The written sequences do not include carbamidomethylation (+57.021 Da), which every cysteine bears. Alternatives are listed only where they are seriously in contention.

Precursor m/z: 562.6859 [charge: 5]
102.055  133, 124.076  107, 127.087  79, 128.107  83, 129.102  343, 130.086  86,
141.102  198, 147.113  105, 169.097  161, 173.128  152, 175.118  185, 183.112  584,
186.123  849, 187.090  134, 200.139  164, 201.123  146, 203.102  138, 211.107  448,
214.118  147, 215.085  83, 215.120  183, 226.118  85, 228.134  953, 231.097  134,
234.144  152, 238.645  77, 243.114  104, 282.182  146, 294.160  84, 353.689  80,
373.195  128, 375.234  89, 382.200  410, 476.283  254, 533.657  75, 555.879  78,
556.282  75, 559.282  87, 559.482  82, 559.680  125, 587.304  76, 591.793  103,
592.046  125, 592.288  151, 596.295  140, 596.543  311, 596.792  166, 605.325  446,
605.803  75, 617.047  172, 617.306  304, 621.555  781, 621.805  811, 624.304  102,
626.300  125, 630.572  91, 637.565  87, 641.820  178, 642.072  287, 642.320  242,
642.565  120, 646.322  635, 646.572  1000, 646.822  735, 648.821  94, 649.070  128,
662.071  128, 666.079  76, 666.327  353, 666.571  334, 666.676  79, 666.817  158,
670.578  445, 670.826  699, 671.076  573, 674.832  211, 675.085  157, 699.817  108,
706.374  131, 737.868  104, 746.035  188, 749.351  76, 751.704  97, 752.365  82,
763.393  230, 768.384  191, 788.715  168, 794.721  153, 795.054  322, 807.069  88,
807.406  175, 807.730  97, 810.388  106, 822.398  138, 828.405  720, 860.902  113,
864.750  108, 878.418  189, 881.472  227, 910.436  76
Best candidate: LNVTEQEKIDKLM[Oxidation]IEMDGTENKSK (leaning); LNVTEQEKIDKLMIEM[Oxidation]DGTENKSK (doubtful)
The doubt is over which residue is modified.
Protein match: Alpha-enolase (ENO1, P06733)
Position in protein: 82-105
Species: Homo sapiens
Ions assigned (best match): imm(E) (102.055) | y(1)-H2O (129.102) | y(1)-NH3 (130.086) | y(1) (147.113) | a(2) (200.139) | b(2)-NH3 (211.107) | b(2) (228.134) | y(2) (234.144) | y(4)(2+) (238.645) | y(5)-H2O(2+) (294.160) | y(6)(2+) (353.689) | y(7)-H2O(2+) (373.195) | y(7)(2+) (382.200) | y(4) (476.283) | p-NH3(5+) (559.282) | p-NH3(5+) iso1 (559.482) | p-NH3(5+) iso2 (559.680) | y(5) (605.325) | y(11)(2+) (626.300) | y(12)(2+) (699.817) | y(6) (706.374) | y(19)(3+) (751.704) | y(7) (763.393) | y(20)(3+) (794.721) | y(20)(3+) iso1 (795.054) | y(21)(3+) (828.405) | y(8) (878.418)

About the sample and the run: Origin (species): Homo sapiens. Sample conditions: clinical group: acute myeloid leukemia; method: Q Exactive LC-MS/MS. Proteins were proteolysed with trypsin. The fragmentation method was HCD.